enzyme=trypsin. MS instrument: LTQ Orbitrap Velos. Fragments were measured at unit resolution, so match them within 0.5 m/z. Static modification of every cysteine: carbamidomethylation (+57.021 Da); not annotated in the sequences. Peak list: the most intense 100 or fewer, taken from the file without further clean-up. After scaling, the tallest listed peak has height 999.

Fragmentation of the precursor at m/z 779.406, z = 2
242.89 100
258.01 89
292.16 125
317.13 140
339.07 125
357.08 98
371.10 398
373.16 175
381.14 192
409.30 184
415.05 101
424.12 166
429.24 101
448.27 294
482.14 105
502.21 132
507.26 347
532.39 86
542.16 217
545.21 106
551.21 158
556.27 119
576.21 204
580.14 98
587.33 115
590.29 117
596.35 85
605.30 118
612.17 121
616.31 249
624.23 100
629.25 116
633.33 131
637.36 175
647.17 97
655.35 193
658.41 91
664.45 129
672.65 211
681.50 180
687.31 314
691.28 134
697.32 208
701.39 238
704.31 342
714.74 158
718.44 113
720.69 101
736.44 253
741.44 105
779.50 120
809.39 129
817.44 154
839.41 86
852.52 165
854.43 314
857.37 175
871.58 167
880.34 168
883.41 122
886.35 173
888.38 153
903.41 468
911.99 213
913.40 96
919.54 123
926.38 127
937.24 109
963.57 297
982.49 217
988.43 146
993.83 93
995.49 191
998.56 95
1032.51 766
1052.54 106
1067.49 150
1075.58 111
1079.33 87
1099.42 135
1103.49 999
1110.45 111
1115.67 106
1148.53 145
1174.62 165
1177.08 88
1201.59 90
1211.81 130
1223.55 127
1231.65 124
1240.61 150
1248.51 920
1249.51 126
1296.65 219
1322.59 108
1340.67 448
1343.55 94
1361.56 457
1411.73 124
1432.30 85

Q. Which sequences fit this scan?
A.
  VPISEEQAQQMVAK [99%]

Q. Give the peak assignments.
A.
m/z 1248.51: y11+
m/z 1032.51: y9+
m/z 903.41: y8+
m/z 1361.56: y12+
m/z 1340.67: b12+
m/z 704.31: y6+
m/z 687.31: y6-NH3+
m/z 854.43: b8+
m/z 448.27: y4+
m/z 982.49: b9+
m/z 576.21: y5+
m/z 655.35: b6+
m/z 681.50: y12++
m/z 637.36: b6-H2O+
m/z 317.13: y3+
m/z 1223.55: b11-H2O+
m/z 1249.51: y11+ isotope
m/z 292.16: b3-H2O+
m/z 1411.73: b13+
m/z 1110.45: b10+
m/z 1322.59: b12-H2O+

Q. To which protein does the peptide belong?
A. Double-stranded DNA-binding domain containing protein, putative (CGC20_13130, A0A3S7X1M4), residues 4 to 17.